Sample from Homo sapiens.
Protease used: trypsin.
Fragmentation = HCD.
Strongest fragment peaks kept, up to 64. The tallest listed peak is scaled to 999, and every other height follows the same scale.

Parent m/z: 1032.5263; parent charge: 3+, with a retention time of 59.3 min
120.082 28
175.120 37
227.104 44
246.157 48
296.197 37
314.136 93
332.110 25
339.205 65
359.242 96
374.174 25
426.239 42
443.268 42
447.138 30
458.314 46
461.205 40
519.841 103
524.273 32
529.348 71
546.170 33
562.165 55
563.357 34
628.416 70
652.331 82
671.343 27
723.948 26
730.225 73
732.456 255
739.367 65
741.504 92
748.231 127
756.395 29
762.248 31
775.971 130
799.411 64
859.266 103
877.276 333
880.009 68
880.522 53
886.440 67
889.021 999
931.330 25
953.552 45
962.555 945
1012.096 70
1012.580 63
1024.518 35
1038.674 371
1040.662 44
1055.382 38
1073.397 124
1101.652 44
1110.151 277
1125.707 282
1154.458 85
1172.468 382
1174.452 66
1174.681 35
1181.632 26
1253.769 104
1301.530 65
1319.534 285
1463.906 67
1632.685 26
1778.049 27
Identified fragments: F immonium = 120.082, y1 = 175.120, int(EP) = 227.104, y2 = 246.157, int(PVV) = 296.197, int(PES) = 314.136, b3 = 332.110, int(PLQ) = 339.205, y3 = 359.242, int(FPE) = 374.174, int(SPLQ) = 426.239, int(PVVF) = 443.268, b4 = 447.138, y4 = 458.314, int(FPES) = 461.205, y10(2+) = 519.841, int(PESPL) = 524.273, y5 = 529.348, b5 = 562.165, y11(2+) = 563.357, y6 = 628.416, int(PESPLQ) = 652.331, y14-NH3(2+) = 723.948, b7-H2O = 730.225, y14(2+) = 732.456, y7 = 741.504, b7 = 748.231, y15(2+) = 775.971, b8-H2O = 859.266, b8 = 877.276, y17-H2O(2+) = 880.009, y17(2+) = 889.021, y18-H2O(2+) = 953.552, y18(2+) = 962.555, y19(2+) = 1012.096, y10 = 1038.674, b10-H2O = 1055.382, b10 = 1073.397, y21(2+) = 1110.151, y11 = 1125.707, b11-H2O = 1154.458, b11 = 1172.468, y22(2+) = 1174.681, y12 = 1253.769, b12-H2O = 1301.530, b12 = 1319.534, y14 = 1463.906
Plausible peptides:
1. DSEDDGEEPVVFPESPLQSPTVLVAVLAR (very strong, 99%)
PTMs: none
Cleavages seen: 20 of 28
Order not shown by the fragments: D1-E3, G6-E7, P9-V10, P13-E14, P16-L17, P20-V22